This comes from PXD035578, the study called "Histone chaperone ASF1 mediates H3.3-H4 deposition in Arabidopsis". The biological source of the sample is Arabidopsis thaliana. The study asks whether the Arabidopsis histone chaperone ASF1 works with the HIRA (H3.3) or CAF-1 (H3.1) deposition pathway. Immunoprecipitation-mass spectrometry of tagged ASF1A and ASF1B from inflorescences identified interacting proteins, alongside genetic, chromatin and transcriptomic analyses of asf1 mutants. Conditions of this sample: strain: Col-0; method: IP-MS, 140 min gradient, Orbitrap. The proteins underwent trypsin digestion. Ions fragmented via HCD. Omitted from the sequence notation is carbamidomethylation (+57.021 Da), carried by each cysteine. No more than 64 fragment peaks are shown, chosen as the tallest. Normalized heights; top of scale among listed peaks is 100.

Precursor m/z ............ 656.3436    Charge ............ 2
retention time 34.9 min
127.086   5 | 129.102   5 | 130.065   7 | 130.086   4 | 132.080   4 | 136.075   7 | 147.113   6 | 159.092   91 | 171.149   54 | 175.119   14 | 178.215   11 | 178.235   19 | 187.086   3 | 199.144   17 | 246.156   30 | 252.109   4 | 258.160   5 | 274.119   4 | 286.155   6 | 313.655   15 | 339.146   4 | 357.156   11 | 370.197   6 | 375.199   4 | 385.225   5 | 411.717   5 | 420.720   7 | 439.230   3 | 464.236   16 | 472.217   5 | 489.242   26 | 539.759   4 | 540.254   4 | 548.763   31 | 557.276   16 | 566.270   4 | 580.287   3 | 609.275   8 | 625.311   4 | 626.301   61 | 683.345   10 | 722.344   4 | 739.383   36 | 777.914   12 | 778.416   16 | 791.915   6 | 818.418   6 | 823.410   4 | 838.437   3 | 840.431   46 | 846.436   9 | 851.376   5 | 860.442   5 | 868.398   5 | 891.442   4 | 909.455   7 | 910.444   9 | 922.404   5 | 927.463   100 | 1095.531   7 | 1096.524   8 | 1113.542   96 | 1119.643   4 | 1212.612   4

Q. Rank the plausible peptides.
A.
1. VVWSTLHNEAR (near certain)

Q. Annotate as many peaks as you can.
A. Imm-W = 159.092 | a2 = 171.149 | y1 = 175.119 | b2 = 199.144 | y2 = 246.156 | int. HN = 252.109 | int. VW-CO = 258.160 | int. WS = 274.119 | int. VW = 286.155 | y5++ = 313.655 | y6++ = 370.197 | y3 = 375.199 | b3 = 385.225 | y7-H2O++ = 411.717 | y7++ = 420.720 | int. STLH = 439.230 | y8++ = 464.236 | y4-NH3 = 472.217 | y4 = 489.242 | y9-NH3++ = 548.763 | y9++ = 557.276 | y5-NH3 = 609.275 | y5 = 626.301 | y6 = 739.383 | y7-NH3 = 823.410 | y7 = 840.431 | y8-H2O = 909.455 | y8-NH3 = 910.444 | y8 = 927.463 | y9-H2O = 1095.531 | y9-NH3 = 1096.524 | y9 = 1113.542 | y10 = 1212.612

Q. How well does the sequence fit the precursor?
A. The theoretical value, m/z 656.3438, yields a relative error of -0.4 ppm.

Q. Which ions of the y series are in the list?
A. y1, y2, y3, y4, y5, y6, y7, y8, y9 and y10.